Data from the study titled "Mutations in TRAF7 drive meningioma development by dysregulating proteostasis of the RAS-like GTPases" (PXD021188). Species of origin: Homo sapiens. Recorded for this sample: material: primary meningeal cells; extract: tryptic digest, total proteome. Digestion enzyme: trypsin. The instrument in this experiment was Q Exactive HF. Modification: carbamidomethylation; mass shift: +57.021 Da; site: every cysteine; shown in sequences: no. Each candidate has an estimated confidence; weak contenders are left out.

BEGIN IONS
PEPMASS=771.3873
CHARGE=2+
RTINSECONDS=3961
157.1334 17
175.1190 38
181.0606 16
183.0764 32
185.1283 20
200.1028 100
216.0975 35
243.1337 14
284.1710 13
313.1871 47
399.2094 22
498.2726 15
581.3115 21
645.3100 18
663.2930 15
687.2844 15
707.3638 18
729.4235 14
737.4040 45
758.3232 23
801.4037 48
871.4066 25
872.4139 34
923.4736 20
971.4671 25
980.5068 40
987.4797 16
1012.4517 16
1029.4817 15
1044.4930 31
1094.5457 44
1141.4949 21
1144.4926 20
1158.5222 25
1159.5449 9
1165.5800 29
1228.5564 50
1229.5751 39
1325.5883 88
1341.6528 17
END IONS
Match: LAQANGWGVM(+15.99)VSHR (prob. 0.99)
Elemental formula: C66H104N22O19S | Monoisotopic mass: 1540.7569 Da | Protein match: Alpha-enolase (ENO1, P06733) | Observed mass: 1540.760 Da | Order not fixed by the main ion series: L1-A2, A4-G6, G8-V9, S12-H13
Interpreted peaks:
y7: 801.4037
b3: 313.1871
y7-CH4SO: 737.4040
y10-CH4SO: 1094.5457
y9-CH4SO: 980.5068
y11: 1229.5751
y1: 175.1190
b10: 1044.4930
y11-CH4SO: 1165.5800
y3: 399.2094
y5-CH4SO: 581.3115
b2: 185.1283
y5: 645.3100
a2: 157.1334
y8: 987.4797